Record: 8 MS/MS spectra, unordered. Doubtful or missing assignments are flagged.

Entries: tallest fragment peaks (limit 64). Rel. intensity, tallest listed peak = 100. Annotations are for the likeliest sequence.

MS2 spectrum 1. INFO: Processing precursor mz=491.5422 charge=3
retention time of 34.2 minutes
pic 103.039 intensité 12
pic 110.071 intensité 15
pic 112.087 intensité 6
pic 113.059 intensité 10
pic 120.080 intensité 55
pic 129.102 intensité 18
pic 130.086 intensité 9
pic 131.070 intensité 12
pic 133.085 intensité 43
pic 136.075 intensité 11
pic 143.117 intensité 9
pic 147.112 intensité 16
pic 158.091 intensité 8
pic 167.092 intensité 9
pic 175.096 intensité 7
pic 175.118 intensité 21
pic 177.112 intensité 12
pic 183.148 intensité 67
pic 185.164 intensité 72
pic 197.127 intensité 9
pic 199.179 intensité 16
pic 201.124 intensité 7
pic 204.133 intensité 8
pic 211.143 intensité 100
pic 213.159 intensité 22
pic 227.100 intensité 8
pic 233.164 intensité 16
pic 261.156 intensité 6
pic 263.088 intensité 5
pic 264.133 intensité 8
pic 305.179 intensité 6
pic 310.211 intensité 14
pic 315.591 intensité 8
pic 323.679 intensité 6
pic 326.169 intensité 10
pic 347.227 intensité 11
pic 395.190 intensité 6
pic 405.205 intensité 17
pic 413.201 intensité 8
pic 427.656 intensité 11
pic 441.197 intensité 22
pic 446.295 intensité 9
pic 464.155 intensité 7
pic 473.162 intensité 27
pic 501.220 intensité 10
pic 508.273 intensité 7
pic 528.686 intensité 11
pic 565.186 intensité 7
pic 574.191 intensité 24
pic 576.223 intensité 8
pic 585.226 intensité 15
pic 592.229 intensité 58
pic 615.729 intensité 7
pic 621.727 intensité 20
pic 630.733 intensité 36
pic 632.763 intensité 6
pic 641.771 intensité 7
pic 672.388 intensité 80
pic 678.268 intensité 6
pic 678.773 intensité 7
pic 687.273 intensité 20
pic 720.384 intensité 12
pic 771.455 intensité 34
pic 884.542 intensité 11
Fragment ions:
y1: 175.118
y4: 592.229
y7++: 473.162
y9++: 574.191
y10++: 630.733
y11++: 687.273
b2: 213.159
y1-NH3: 158.091
y7-H2O++: 464.155
y9-H2O++: 565.186
y10-H2O++: 621.727
y11-H2O++: 678.268
a2: 185.164
imm(R-NH3): 112.087
y11-H2O++ M+1: 678.773
Top hit: VLISDSLDPC[+57.0215]C[+57.0215]R with a calcium ion in place of two protons (+37.947 Da) (unlocalised)
Match probability: 90%

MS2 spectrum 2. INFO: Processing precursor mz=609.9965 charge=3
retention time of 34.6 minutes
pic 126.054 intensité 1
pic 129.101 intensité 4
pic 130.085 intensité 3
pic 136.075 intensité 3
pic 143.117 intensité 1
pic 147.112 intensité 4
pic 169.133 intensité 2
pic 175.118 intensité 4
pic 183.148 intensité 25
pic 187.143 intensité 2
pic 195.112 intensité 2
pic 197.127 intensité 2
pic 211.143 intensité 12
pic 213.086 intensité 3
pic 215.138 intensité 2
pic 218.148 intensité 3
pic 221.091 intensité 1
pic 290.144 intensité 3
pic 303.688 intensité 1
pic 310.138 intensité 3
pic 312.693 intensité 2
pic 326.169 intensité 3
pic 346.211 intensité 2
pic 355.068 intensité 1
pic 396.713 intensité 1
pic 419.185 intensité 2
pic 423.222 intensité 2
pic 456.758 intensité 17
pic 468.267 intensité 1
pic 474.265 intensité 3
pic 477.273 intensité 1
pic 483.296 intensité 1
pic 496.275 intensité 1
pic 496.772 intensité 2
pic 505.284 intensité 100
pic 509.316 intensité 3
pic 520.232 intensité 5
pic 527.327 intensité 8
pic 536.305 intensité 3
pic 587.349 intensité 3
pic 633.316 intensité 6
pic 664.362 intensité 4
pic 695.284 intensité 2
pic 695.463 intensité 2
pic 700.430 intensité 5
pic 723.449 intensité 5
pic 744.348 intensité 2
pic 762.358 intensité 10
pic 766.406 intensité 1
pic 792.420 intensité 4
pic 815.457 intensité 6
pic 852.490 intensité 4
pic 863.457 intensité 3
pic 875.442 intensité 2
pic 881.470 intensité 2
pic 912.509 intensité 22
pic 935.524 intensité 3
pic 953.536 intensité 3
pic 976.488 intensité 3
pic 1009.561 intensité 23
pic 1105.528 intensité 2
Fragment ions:
y1: 175.118
y2: 290.144
y3: 419.185
y4: 520.232
y5: 633.316
y6: 762.358
y7: 875.442
y8: 976.488
y9: 1105.528
b5: 527.327
b6++: 312.693
b7: 723.449
b8: 852.490
b9: 953.536
b9++: 477.273
y6-H2O: 744.348
b5-H2O: 509.316
b6-H2O++: 303.688
b9-H2O: 935.524
b9-H2O++: 468.267
Top hit: RVLGTPVETIELTEDR
Match probability: 99%

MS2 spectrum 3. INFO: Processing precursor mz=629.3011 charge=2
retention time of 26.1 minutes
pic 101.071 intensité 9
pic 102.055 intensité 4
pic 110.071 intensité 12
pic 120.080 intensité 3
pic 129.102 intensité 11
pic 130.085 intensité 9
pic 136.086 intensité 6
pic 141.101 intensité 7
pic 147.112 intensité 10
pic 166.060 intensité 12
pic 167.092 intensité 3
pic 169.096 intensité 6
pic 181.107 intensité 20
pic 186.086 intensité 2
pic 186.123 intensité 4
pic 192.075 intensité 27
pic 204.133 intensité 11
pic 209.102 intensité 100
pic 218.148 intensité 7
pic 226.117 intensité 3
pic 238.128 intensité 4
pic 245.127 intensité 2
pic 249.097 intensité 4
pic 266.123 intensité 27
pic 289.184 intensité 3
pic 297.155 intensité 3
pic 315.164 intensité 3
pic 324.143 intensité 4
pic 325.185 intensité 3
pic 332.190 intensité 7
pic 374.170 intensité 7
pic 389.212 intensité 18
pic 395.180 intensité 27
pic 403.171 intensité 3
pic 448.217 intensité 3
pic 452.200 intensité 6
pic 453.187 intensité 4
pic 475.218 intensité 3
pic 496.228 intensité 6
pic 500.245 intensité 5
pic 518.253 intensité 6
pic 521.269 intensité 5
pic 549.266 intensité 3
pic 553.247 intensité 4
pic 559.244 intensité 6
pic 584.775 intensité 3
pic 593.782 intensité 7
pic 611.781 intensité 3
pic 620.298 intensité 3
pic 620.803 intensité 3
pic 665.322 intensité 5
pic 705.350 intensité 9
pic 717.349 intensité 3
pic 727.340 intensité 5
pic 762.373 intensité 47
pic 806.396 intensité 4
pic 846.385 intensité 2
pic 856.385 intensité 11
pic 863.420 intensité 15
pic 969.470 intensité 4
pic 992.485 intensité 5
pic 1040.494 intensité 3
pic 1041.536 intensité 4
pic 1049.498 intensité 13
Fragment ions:
y1: 147.112
y3: 332.190
y4: 518.253
y5: 665.322
y6: 762.373
y7: 863.420
y8: 1049.498
y9++: 593.782
b2: 209.102
b3: 395.180
b4: 496.228
y1-H2O: 129.102
y1-NH3: 130.085
y3-NH3: 315.164
y4-H2O: 500.245
y9-H2O++: 584.775
a2: 181.107
p-H2O++: 620.298
internal-GQ: 186.086
internal-PF: 245.127
internal-HW: 324.143
imm(Q): 101.071
imm(H): 110.071
imm(F): 120.080
p-H2O++ M+1: 620.803
Top hit: AHWTPFE[+57.0215]GQK
Match probability: 35%
Other contenders: AHWTPFEGQK[+57.0215] (5%)

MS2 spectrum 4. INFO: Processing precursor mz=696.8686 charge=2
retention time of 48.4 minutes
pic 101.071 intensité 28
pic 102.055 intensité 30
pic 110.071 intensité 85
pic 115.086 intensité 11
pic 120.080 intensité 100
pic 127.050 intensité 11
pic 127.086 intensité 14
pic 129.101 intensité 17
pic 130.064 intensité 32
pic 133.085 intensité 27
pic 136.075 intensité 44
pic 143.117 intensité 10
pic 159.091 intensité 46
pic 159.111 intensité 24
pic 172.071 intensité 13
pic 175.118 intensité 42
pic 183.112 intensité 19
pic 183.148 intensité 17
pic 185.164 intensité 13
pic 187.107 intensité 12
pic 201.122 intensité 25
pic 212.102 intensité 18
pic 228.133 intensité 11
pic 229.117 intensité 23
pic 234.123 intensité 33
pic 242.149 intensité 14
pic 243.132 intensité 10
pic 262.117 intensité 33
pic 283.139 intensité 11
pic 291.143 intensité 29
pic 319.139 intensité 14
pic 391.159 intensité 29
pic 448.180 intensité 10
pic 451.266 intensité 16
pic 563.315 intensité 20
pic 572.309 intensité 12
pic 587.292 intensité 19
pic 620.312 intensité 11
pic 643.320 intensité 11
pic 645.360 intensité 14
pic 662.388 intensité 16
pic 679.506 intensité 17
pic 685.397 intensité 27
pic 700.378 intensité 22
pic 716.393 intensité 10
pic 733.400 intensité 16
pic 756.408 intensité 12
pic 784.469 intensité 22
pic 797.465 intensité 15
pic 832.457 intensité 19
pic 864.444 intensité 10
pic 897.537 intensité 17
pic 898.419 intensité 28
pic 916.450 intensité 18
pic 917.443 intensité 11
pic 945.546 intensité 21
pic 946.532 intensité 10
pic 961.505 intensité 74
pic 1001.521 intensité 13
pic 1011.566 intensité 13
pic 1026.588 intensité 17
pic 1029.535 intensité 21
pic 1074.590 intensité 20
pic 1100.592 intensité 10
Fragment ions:
y1: 175.118
y5: 620.312
y6: 733.400
y7: 832.457
y8: 945.546
y9: 1074.590
b1: 172.071
b2: 319.139
b3: 448.180
a2: 291.143
imm(E): 102.055
imm(F): 120.080
Top hit: [+57.0215]-NFELVINLSMR
Match probability: 70%

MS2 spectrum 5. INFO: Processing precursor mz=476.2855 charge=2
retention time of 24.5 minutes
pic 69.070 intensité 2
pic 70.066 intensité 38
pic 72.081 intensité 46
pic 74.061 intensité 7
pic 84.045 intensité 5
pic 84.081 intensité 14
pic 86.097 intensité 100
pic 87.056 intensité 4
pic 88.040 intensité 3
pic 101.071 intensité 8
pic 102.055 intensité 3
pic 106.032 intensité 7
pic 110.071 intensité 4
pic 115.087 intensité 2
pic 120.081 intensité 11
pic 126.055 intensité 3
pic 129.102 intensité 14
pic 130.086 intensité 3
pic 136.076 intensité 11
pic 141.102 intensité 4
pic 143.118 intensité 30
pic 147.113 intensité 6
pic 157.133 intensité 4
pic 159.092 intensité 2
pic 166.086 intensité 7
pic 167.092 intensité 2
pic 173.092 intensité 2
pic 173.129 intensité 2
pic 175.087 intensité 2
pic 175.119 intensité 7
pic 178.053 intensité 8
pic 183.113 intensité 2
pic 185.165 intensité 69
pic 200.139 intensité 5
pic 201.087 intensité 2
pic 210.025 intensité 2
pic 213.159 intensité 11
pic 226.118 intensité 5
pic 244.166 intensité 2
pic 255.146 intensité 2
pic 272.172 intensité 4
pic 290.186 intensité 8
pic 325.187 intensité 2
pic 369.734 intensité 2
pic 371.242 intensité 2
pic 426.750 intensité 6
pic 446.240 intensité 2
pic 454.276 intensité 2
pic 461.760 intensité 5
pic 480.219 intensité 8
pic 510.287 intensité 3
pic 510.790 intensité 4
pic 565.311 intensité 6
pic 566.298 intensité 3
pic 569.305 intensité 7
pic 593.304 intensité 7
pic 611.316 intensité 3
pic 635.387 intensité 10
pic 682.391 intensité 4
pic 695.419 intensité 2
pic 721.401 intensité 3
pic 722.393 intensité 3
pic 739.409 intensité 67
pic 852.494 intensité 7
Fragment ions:
y1: 147.113
y3: 454.276
y4: 569.305
y5: 682.391
y6: 739.409
y7: 852.494
y7++: 426.750
b2: 213.159
y1-H2O: 129.102
y1-NH3: 130.086
y6-H2O: 721.401
a2: 185.165
internal-GIDH[+57.0215]: 480.219
imm(V): 72.081
imm(K-NH3): 84.081
imm(L/I): 86.097
imm(D): 88.040
imm(H): 110.071
Top hit: VIGIDH[+57.0215]IK
Match probability: 70%

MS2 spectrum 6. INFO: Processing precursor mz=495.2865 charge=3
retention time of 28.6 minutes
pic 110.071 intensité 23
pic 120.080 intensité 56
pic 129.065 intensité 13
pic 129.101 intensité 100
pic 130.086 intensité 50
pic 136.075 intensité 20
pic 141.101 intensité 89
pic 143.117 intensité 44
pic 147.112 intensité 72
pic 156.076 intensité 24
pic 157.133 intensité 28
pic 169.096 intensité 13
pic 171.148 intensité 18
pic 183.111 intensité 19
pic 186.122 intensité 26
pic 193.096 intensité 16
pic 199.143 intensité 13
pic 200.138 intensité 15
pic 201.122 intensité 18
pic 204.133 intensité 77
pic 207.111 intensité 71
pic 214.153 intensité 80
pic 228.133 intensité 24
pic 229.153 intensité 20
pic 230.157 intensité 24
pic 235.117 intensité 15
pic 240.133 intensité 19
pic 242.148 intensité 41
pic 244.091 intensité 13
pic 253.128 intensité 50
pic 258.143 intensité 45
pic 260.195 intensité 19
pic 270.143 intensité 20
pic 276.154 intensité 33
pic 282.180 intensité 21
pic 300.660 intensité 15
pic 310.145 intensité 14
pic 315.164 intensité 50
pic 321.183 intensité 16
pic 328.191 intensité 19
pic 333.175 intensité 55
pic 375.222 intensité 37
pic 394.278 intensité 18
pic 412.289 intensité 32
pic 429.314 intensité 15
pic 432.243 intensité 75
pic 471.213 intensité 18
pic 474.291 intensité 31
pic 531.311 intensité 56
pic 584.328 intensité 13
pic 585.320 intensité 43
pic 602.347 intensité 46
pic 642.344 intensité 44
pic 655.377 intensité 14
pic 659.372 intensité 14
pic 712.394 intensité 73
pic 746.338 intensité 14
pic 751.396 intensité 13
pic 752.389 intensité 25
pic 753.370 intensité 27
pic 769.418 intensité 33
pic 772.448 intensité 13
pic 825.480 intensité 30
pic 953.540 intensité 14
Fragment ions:
y1: 147.112
y2: 276.154
y3: 375.222
y4: 474.291
y5: 602.347
y7: 772.448
b1: 186.122
b3: 412.289
b5: 655.377
b5++: 328.191
b6: 712.394
b7: 769.418
y1-H2O: 129.101
y1-NH3: 130.086
y2-H2O: 258.143
y5-NH3: 585.320
b2-NH3: 282.180
b2-H2O++: 141.101
b3-H2O: 394.278
b7-H2O: 751.396
b7-NH3: 752.389
internal-GGL: 228.133
Top hit: [+57.0215]-KILQDGGLQVVEK
Match probability: 80%
Other contenders: K[+57.0215]ILQDGGLQVVEK (10%)

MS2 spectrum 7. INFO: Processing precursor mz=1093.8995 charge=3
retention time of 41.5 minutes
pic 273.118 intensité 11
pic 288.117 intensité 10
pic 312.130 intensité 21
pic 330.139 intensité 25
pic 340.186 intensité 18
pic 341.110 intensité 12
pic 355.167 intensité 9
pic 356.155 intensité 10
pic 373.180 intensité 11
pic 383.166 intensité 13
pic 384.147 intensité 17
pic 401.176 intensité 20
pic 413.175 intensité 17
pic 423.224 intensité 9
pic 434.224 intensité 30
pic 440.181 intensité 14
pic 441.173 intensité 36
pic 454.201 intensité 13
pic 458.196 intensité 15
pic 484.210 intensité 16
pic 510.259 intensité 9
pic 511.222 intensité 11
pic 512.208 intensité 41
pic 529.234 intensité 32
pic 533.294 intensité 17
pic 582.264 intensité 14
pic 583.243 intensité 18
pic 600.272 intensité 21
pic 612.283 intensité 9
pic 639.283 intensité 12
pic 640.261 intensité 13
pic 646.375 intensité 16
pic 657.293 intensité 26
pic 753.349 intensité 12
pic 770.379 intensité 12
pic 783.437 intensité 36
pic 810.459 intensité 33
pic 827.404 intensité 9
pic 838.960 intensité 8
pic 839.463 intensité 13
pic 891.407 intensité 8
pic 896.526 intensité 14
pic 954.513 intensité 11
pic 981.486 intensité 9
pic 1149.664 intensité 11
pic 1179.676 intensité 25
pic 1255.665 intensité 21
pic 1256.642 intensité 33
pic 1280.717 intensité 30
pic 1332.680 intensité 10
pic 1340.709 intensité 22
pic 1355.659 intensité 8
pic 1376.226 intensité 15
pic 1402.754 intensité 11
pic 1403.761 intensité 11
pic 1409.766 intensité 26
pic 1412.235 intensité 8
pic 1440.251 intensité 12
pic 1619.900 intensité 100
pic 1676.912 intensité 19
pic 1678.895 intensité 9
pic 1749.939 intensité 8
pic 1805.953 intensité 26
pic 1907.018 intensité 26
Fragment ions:
y4: 434.224
y5: 533.294
y6: 646.375
y7: 783.437
y8: 896.526
y11: 1179.676
y12: 1280.717
y13: 1409.766
y15: 1619.900
y15++: 810.459
y17: 1805.953
y18: 1907.018
y25++: 1255.665
y27++: 1340.709
y28++: 1376.226
y30++: 1440.251
b3: 273.118
b4: 330.139
b5: 401.176
b6: 458.196
b7: 529.234
b8: 600.272
b9: 657.293
b10: 770.379
b11: 827.404
y29-H2O++: 1402.754
b4-H2O: 312.130
b5-H2O: 383.166
b6-H2O: 440.181
b7-H2O: 511.222
b8-H2O: 582.264
b9-H2O: 639.283
b13-H2O: 981.486
b17-H2O: 1355.659
a5: 373.180
internal-TGE: 288.117
internal-EPI: 340.186
Top hit: [+57.0215]-AGSGAGAAGLGTATSSVTGEPIETSPVIHLVTDAK
Match probability: 50%

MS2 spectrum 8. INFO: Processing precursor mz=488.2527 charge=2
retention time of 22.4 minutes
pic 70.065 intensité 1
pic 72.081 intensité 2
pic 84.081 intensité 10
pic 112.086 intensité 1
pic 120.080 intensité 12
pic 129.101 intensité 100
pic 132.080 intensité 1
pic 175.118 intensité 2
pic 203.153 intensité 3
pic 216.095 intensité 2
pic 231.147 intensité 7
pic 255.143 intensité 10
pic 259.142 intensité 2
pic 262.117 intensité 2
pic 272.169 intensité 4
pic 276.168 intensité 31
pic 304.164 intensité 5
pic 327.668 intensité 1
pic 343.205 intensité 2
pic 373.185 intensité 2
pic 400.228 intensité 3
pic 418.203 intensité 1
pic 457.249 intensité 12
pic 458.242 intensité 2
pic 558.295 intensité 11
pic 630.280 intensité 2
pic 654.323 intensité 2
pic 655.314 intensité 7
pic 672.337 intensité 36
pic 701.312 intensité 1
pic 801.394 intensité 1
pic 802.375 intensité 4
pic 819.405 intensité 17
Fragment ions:
y1: 175.118
y2: 272.169
y3: 343.205
y4: 400.228
y5: 457.249
y6: 558.295
y7: 672.337
y8: 819.405
b2: 304.164
b3: 418.203
y2-NH3: 255.143
y7-H2O: 654.323
y7-NH3: 655.314
y7-H2O++: 327.668
y8-NH3: 802.375
a1: 129.101
a2: 276.168
internal-NT: 216.095
internal-FN: 262.117
imm(P): 70.065
imm(V): 72.081
imm(R-NH3): 112.086
imm(F): 120.080
Top hit: [+57.0215]-VFNTGGAPR
Match probability: 80%

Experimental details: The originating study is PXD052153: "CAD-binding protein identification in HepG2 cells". Sample source (organism): Homo sapiens. Experimental condition: strain: HepG2; material: cell lysate; genotype: stable expression of FLAG-tagged CAD; treatment: pull-down with bait FLAG-CAD; extract: anti-FLAG M2 affinity purification, on-bead tryptic digest. Protease: trypsin. Spectra were recorded on Q Exactive using HCD fragmentation.